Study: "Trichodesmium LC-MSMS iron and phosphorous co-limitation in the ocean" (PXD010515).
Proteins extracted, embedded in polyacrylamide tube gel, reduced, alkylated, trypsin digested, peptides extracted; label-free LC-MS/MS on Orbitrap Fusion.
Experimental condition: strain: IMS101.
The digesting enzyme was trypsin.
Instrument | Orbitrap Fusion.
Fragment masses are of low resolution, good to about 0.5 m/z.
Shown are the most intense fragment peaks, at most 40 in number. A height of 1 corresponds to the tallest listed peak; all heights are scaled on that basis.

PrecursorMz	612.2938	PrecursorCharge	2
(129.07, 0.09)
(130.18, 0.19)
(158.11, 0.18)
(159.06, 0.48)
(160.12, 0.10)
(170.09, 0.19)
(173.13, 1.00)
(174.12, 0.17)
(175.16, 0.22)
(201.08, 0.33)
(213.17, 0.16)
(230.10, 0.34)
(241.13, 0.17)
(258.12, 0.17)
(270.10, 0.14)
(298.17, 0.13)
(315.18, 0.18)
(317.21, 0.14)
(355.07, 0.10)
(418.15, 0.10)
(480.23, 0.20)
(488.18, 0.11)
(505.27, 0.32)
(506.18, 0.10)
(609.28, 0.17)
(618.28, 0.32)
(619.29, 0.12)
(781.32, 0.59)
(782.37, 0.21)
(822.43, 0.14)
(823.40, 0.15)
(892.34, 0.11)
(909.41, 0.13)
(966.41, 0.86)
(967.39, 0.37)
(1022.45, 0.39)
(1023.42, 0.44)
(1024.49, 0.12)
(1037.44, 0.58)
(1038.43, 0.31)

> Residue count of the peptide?
The peptide is 10 residues long.

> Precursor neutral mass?
From (m/z − 1.00728) × 2 we get 1222.573 Da.

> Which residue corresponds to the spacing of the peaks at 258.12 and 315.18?
Subtraction gives 57.06, which matches the residue mass of glycine (G) (57.02).

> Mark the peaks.
175.16 [y1]; 418.15 [y3]; 505.27 [y4]; 618.28 [y5]; 781.32 [y6]; 909.41 [y7]; 966.41 [y8]; 1037.44 [y9]; 258.12 [b2]; 315.18 [b3]; 158.11 [y1-NH3]; 488.18 [y4-NH3]; 892.34 [y7-NH3]; 241.13 [b2-NH3]; 230.10 [a2]; 506.18 [y4 iso1]; 619.29 [y5 iso1]; 782.37 [y6 iso1]; 967.39 [y8 iso1]; 1038.43 [y9 iso1]

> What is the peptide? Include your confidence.
WAGQYLSQDR - 0.99

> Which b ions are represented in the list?
b2 and b3.

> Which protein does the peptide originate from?
Alpha/beta hydrolase fold (Tery_4162, Q10X56), residues 142 to 151.

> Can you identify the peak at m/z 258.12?
The peak at m/z 258.12 belongs to b2, i.e. the first 2 residues (WA), charge 1+.